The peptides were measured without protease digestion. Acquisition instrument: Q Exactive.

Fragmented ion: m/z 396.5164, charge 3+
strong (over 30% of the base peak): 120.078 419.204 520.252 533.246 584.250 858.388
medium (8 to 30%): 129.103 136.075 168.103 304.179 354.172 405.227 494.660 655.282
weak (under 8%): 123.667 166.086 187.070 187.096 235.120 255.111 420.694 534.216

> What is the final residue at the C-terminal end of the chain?
That is phenylalanine (F).

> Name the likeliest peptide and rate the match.
RFDNADRM[+15.9949]F
ID confidence: 99%

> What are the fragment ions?
166.086: y1
584.250: y4
655.282: y5
304.179: b2
419.204: b3
533.246: b4
405.227: y3-CH4SO
520.252: y4-CH4SO
858.388: b7-NH3
187.070: int. AD